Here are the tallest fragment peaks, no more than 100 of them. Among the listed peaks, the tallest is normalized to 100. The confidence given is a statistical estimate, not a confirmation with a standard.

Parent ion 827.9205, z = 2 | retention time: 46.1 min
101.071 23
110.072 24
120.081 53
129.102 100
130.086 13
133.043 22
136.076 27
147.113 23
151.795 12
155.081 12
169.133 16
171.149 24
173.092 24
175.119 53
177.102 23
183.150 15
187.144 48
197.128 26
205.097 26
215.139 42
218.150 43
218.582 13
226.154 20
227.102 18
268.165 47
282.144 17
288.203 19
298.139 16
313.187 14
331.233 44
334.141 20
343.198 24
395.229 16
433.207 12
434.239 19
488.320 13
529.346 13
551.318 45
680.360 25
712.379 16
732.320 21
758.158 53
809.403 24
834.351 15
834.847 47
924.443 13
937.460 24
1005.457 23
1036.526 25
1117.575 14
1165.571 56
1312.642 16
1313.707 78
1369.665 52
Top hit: ATIGFEVQEEGYLAK
P(correct): 99%
Alternative assignments: nothing close
Elemental formula: C75H115N17O25
Error: +0.9 ppm
Explained intensity: 48%
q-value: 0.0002
Observed mass: 1653.826 Da
Stretches of unproven order: A1-T2, G11-Y12
Annotation:
- y1+ +K, 147.11
- y2+ +A, 218.15
- y3+ +L, 331.23
- y5+ +GY, 551.32
- y6+ +E, 680.36
- y7+ +E, 809.40
- y8+ +Q, 937.46
- y9+ +V, 1036.53
- y10+ +E, 1165.57
- y11+ +F, 1312.64
- y12+ +G, 1369.67
- b2+ +AT, 173.09
- b4+ +IG, 343.20
- y1-H2O+, 129.10
- y1-NH3+, 130.09
- b2-H2O+, 155.08
- b3-H2O+, 268.17
- int. GFE, 334.14
- int. GFEV, 433.21
- imm(Q), 101.07
- imm(F), 120.08
- imm(Y), 136.08

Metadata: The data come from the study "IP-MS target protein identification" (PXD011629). Cleavage enzyme: trypsin. Fragment ions were generated by HCD.